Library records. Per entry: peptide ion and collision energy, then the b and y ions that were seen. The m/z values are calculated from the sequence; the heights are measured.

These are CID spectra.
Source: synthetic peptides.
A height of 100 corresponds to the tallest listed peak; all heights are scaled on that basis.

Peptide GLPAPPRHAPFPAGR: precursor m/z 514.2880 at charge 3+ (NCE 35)
152.092 ... 1 "y(3)++"; 171.113 ... 4 "b(2)"; 175.119 ... 3 "y(1)"
232.140 ... 1 "y(2)"; 268.166 ... 4 "b(3)"; 274.153 ... 1 "y(5)++"
303.178 ... 1 "y(3)"; 322.679 ... 10 "y(6)++"; 339.203 ... 9 "b(4)"
345.208 ... 3 "b(7)++"; 358.198 ... 6 "y(7)++"; 400.230 ... 5 "y(4)"
413.738 ... 5 "b(8)++"; 436.255 ... 4 "b(5)"; 449.256 ... 24 "b(9)++"
504.778 ... 59 "y(9)++"; 533.308 ... 2 "b(6)"; 547.299 ... 1 "y(5)"
553.304 ... 3 "y(10)++"; 571.317 ... 4 "b(11)++"; 601.831 ... 64 "y(11)++"
637.349 ... 12 "y(12)++"; 644.352 ... 13 "y(6)"; 655.362 ... 4 "b(13)++"
685.876 ... 100 "y(13)++"; 689.409 ... 3 "b(7)"; 715.389 ... 4 "y(7)"
742.418 ... 3 "y(14)++"; 826.468 ... 2 "b(8)"; 852.448 ... 1 "y(8)"
897.505 ... 3 "b(9)"

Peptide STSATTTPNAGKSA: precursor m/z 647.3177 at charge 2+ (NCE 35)
189.087 ... 3 "b(2)"; 276.119 ... 4 "b(3)"; 305.182 ... 9 "y(3)"
347.156 ... 15 "b(4)"; 362.203 ... 46 "y(4)"; 373.196 ... 2 "y(8)++"
423.719 ... 1 "y(9)++"; 433.241 ... 34 "y(5)"; 448.204 ... 28 "b(5)"
474.243 ... 6 "y(10)++"; 509.762 ... 7 "y(11)++"; 547.283 ... 9 "y(6)"
549.251 ... 24 "b(6)"; 553.278 ... 45 "y(12)++"; 559.278 ... 6 "b(12)++"
602.794 ... 48 "b(13)++"; 603.802 ... 13 "y(13)++"; 650.299 ... 1 "b(7)"
745.384 ... 100 "y(8)"; 747.352 ... 3 "b(8)"; 846.432 ... 96 "y(9)"
861.395 ... 13 "b(9)"; 932.432 ... 37 "b(10)"; 947.479 ... 92 "y(10)"
989.453 ... 11 "b(11)"; 1018.516 ... 46 "y(11)"; 1105.548 ... 24 "y(12)"
1117.548 ... 24 "b(12)"

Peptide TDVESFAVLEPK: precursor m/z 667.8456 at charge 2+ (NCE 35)
217.082 ... 6 "b(2)"; 244.166 ... 29 "y(2)"; 316.150 ... 10 "b(3)"
373.208 ... 65 "y(3)"; 402.237 ... 1 "y(7)++"; 445.193 ... 13 "b(4)"
486.292 ... 31 "y(4)"; 510.274 ... 1 "y(9)++"; 532.225 ... 10 "b(5)"
559.808 ... 9 "y(10)++"; 585.361 ... 23 "y(5)"; 617.322 ... 1 "y(11)++"
656.398 ... 29 "y(6)"; 679.293 ... 5 "b(6)"; 750.330 ... 11 "b(7)"
803.466 ... 25 "y(7)"; 849.399 ... 24 "b(8)"; 890.498 ... 49 "y(8)"
962.483 ... 100 "b(9)"; 1019.541 ... 40 "y(9)"; 1091.526 ... 43 "b(10)"
1118.609 ... 22 "y(10)"; 1188.578 ... 1 "b(11)"; 1233.636 ... 1 "y(11)"

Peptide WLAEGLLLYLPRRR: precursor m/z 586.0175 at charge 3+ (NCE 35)
175.119 ... 1 "y(1)"; 244.164 ... 1 "y(3)++"; 292.691 ... 1 "y(4)++"
300.171 ... 7 "b(2)"; 331.220 ... 1 "y(2)"; 349.233 ... 3 "y(5)++"
371.208 ... 2 "b(3)"; 430.764 ... 5 "y(6)++"; 487.306 ... 7 "y(7)++"
487.321 ... 7 "y(3)"; 500.250 ... 2 "b(4)"; 543.848 ... 8 "y(8)++"
600.390 ... 4 "y(9)++"; 628.901 ... 18 "y(10)++"; 670.356 ... 1 "b(6)"
693.422 ... 17 "y(11)++"; 697.458 ... 1 "y(5)"; 713.416 ... 1 "b(12)++"
728.941 ... 100 "y(12)++"; 783.440 ... 1 "b(7)"; 785.483 ... 9 "y(13)++"
791.467 ... 1 "b(13)++"; 860.521 ... 1 "y(6)"; 896.524 ... 1 "b(8)"
973.605 ... 1 "y(7)"; 1059.587 ... 1 "b(9)"; 1086.689 ... 1 "y(8)"
1172.671 ... 1 "b(10)"; 1199.774 ... 1 "y(9)"

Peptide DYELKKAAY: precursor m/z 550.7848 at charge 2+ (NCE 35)
182.081 ... 8 "y(1)"; 253.118 ... 5 "y(2)"; 279.098 ... 19 "b(2)"
290.676 ... 1 "y(5)++"; 324.155 ... 1 "y(3)"; 325.163 ... 1 "b(5)++"
347.218 ... 2 "y(6)++"; 389.211 ... 1 "b(6)++"; 408.140 ... 20 "b(3)"
411.740 ... 11 "y(7)++"; 424.729 ... 2 "b(7)++"; 452.250 ... 16 "y(4)"
460.248 ... 12 "b(8)++"; 493.271 ... 100 "y(8)++"; 521.224 ... 6 "b(4)"
580.345 ... 24 "y(5)"; 649.319 ... 1 "b(5)"; 693.429 ... 35 "y(6)"
777.414 ... 5 "b(6)"; 822.472 ... 22 "y(7)"; 848.451 ... 9 "b(7)"
919.488 ... 9 "b(8)"; 985.535 ... 1 "y(8)"

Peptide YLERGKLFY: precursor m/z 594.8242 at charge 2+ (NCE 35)
182.081 ... 3 "y(1)"; 277.155 ... 8 "b(2)"; 281.653 ... 1 "b(4)++"
285.668 ... 1 "y(4)++"; 310.164 ... 1 "b(5)++"; 329.150 ... 34 "y(2)"
374.211 ... 1 "b(6)++"; 392.229 ... 2 "y(6)++"; 406.197 ... 2 "b(3)"
430.753 ... 12 "b(7)++"; 442.234 ... 2 "y(3)"; 456.751 ... 3 "y(7)++"
504.287 ... 100 "b(8)++"; 513.293 ... 35 "y(8)++"; 562.298 ... 5 "b(4)"
570.329 ... 1 "y(4)"; 619.320 ... 2 "b(5)"; 627.350 ... 2 "y(5)"
747.415 ... 42 "b(6)"; 783.451 ... 7 "y(6)"; 860.499 ... 51 "b(7)"
912.494 ... 14 "y(7)"; 1007.567 ... 6 "b(8)"; 1025.578 ... 3 "y(8)"

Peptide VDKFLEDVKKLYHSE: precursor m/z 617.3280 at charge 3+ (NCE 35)
215.103 ... 3 "b(2)"; 235.092 ... 8 "y(2)"; 268.111 ... 1 "y(4)++"
302.179 ... 1 "b(5)++"; 343.198 ... 3 "b(3)"; 372.151 ... 6 "y(3)"
388.701 ... 4 "y(6)++"; 424.213 ... 1 "b(7)++"; 452.748 ... 9 "y(7)++"
473.748 ... 1 "b(8)++"; 490.266 ... 10 "b(4)"; 502.282 ... 83 "y(8)++"
535.215 ... 10 "y(4)"; 559.796 ... 21 "y(9)++"; 601.843 ... 9 "b(10)++"
603.350 ... 6 "b(5)"; 624.317 ... 2 "y(10)++"; 648.299 ... 10 "y(5)"
658.385 ... 7 "b(11)++"; 680.859 ... 39 "y(11)++"; 732.393 ... 10 "b(6)"
739.916 ... 8 "b(12)++"; 754.393 ... 100 "y(12)++"; 776.394 ... 24 "y(6)"
808.446 ... 37 "b(13)++"; 818.441 ... 44 "y(13)++"; 847.420 ... 47 "b(7)"
851.962 ... 4 "b(14)++"; 875.954 ... 26 "y(14)++"; 904.489 ... 5 "y(7)"
946.488 ... 7 "b(8)"; 1003.557 ... 2 "y(8)"; 1074.583 ... 3 "b(9)"
1118.584 ... 1 "y(9)"; 1202.678 ... 1 "b(10)"; 1247.627 ... 1 "y(10)"
1315.762 ... 1 "b(11)"; 1360.711 ... 1 "y(11)"; 1478.825 ... 1 "b(12)"
1507.779 ... 1 "y(12)"

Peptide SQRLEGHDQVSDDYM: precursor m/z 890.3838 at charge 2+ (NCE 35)
313.122 ... 2 "y(2)"; 372.199 ... 3 "b(3)"; 404.707 ... 1 "b(7)++"
428.149 ... 1 "y(3)"; 462.220 ... 3 "b(8)++"; 485.283 ... 4 "b(4)"
526.249 ... 13 "b(9)++"; 543.176 ... 1 "y(4)"; 555.214 ... 1 "y(9)++"
575.784 ... 20 "b(10)++"; 614.326 ... 22 "b(5)"; 619.300 ... 6 "b(11)++"
630.208 ... 4 "y(5)"; 648.246 ... 1 "y(11)++"; 671.347 ... 6 "b(6)"
676.813 ... 37 "b(12)++"; 729.276 ... 6 "y(6)"; 734.327 ... 100 "b(13)++"
782.838 ... 3 "y(13)++"; 808.406 ... 22 "b(7)"; 815.858 ... 86 "b(14)++"
857.335 ... 8 "y(7)"; 923.433 ... 28 "b(8)"; 972.362 ... 2 "y(8)"
1051.492 ... 14 "b(9)"; 1109.420 ... 4 "y(9)"; 1150.560 ... 36 "b(10)"
1166.442 ... 14 "y(10)"; 1237.592 ... 3 "b(11)"; 1295.484 ... 2 "y(11)"
1352.619 ... 2 "b(12)"; 1408.568 ... 2 "y(12)"; 1467.646 ... 3 "b(13)"
1564.670 ... 1 "y(13)"; 1630.709 ... 1 "b(14)"

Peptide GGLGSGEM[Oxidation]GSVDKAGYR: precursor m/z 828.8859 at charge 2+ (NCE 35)
285.156 ... 2 "b(4)"; 338.182 ... 4 "y(2)"; 372.188 ... 3 "b(5)"
395.204 ... 26 "y(3)"; 429.209 ... 2 "b(6)"; 448.235 ... 1 "y(8)++"
466.241 ... 31 "y(4)"; 550.264 ... 9 "y(10)++"; 558.252 ... 6 "b(7)"
594.336 ... 100 "y(5)"; 596.269 ... 5 "b(13)++"; 614.785 ... 5 "y(11)++"
631.788 ... 3 "b(14)++"; 643.296 ... 28 "y(12)++"; 660.298 ... 4 "b(15)++"
686.812 ... 33 "y(13)++"; 705.287 ... 5 "b(8)"; 709.363 ... 41 "y(6)"
715.322 ... 62 "y(14)++"; 762.309 ... 8 "b(9)"; 771.865 ... 19 "y(15)++"
800.375 ... 11 "y(16)++"; 808.431 ... 23 "y(7)"; 849.341 ... 4 "b(10)"
895.463 ... 18 "y(8)"; 948.409 ... 5 "b(11)"; 952.485 ... 58 "y(9)"
1063.436 ... 36 "b(12)"; 1099.520 ... 39 "y(10)"; 1191.531 ... 10 "b(13)"
1228.563 ... 7 "y(11)"; 1262.568 ... 14 "b(14)"; 1285.584 ... 15 "y(12)"
1319.590 ... 4 "b(15)"; 1372.616 ... 6 "y(13)"; 1429.638 ... 3 "y(14)"
1482.653 ... 7 "b(16)"

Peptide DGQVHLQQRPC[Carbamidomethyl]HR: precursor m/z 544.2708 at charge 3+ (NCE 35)
156.593 ... 1 "y(2)++"; 173.056 ... 2 "b(2)"; 175.119 ... 4 "y(1)"
269.124 ... 1 "b(5)++"; 285.134 ... 1 "y(4)++"; 301.114 ... 12 "b(3)"
312.178 ... 1 "y(2)"; 325.666 ... 1 "b(6)++"; 363.185 ... 2 "y(5)++"
400.183 ... 4 "b(4)"; 427.214 ... 5 "y(6)++"; 453.725 ... 1 "b(8)++"
472.209 ... 1 "y(3)"; 491.243 ... 17 "y(7)++"; 531.776 ... 3 "b(9)++"
537.242 ... 6 "b(5)"; 547.785 ... 5 "y(8)++"; 569.261 ... 5 "y(4)"
580.302 ... 1 "b(10)++"; 616.315 ... 100 "y(9)++"; 650.326 ... 4 "b(6)"
660.317 ... 1 "b(11)++"; 665.849 ... 55 "y(10)++"; 725.362 ... 1 "y(5)"
728.847 ... 13 "b(12)++"; 729.878 ... 8 "y(11)++"; 758.389 ... 1 "y(12)++"
778.384 ... 2 "b(7)"; 853.421 ... 1 "y(6)"; 906.443 ... 1 "b(8)"
981.480 ... 1 "y(7)"; 1062.544 ... 1 "b(9)"; 1159.597 ... 1 "b(10)"
1319.627 ... 1 "b(11)"

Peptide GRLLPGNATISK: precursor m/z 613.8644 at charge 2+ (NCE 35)
214.130 ... 7 "b(2)"; 234.145 ... 44 "y(2)"; 317.182 ... 1 "y(6)++"
327.214 ... 9 "b(3)"; 347.229 ... 16 "y(3)"; 354.711 ... 3 "b(7)++"
390.230 ... 10 "b(8)++"; 394.219 ... 2 "y(8)++"; 440.298 ... 90 "b(4)"
440.754 ... 90 "b(9)++"; 448.277 ... 15 "y(4)"; 450.761 ... 1 "y(9)++"
497.296 ... 4 "b(10)++"; 507.303 ... 1 "y(10)++"; 519.314 ... 10 "y(5)"
537.351 ... 6 "b(5)"; 540.812 ... 11 "b(11)++"; 585.354 ... 5 "y(11)++"
594.372 ... 5 "b(6)"; 633.357 ... 2 "y(6)"; 690.378 ... 5 "y(7)"
708.415 ... 17 "b(7)"; 779.452 ... 27 "b(8)"; 787.431 ... 74 "y(8)"
880.500 ... 58 "b(9)"; 900.515 ... 8 "y(9)"; 993.584 ... 100 "b(10)"
1013.599 ... 12 "y(10)"; 1080.616 ... 34 "b(11)"

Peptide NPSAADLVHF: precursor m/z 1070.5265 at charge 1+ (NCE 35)
303.145 ... 6 "y(2)"; 370.172 ... 1 "b(4)"; 402.214 ... 2 "y(3)"
441.209 ... 4 "b(5)"; 515.298 ... 11 "y(4)"; 556.236 ... 17 "b(6)"
630.325 ... 8 "y(5)"; 669.320 ... 42 "b(7)"; 701.362 ... 11 "y(6)"
768.389 ... 68 "b(8)"; 772.399 ... 28 "y(7)"; 859.431 ... 85 "y(8)"
905.448 ... 100 "b(9)"; 956.484 ... 27 "y(9)"